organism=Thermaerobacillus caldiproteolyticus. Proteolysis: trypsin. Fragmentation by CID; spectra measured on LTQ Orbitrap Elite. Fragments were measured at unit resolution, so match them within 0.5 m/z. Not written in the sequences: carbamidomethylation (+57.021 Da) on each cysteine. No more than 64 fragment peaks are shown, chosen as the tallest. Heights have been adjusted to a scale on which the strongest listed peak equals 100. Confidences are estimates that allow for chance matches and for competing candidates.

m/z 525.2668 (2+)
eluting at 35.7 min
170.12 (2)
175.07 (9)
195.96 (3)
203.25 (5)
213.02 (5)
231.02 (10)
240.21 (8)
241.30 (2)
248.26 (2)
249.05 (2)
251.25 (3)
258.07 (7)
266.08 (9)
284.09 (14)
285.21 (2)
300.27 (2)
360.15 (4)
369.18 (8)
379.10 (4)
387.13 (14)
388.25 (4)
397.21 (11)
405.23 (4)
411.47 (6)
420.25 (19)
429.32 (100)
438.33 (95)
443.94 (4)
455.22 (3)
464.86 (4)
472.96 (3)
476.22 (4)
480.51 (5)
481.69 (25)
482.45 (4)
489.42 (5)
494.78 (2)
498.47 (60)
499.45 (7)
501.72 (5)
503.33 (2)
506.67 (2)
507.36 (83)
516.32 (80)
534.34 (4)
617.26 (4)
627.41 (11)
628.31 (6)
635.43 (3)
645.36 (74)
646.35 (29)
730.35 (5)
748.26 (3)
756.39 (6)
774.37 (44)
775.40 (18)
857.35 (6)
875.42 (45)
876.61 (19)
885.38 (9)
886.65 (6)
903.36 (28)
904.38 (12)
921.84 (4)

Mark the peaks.
y2 284.09 | y3 397.21 | y4 498.47 | y5 645.36 | y6 774.37 | y7 875.42 | y7 2+ 438.33 | y8 2+ 481.69 | b2 175.07 | b4 405.23 | b8 903.36 | y2-H2O 266.08 | y5-H2O 627.41 | y6-H2O 756.39 | y7-H2O 857.35 | y7-H2O 2+ 429.32 | b3-H2O 258.07 | b4-H2O 387.13 | b7-H2O 748.26 | b8-H2O 885.38 | prec-H2O 2+ 516.32 | b4-H2O M+1 388.25 | y4 M+1 499.45 | y5 M+1 646.35 | y6 M+1 775.40 | y7 M+1 876.61 | b8 M+1 904.38

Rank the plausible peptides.
SSTEFTLHK, probability 99%

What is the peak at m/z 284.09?
Ion y2 is the peak at m/z 284.09: the last 2 residues (HK), charge 1+.

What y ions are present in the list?
y2, y3, y4, y5, y6, y7 and y8.

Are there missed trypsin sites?
Zero.

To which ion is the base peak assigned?
The peak at m/z 429.32 is y7-H2O 2+: the last 7 residues (TEFTLHK), charge 2+ after loss of water.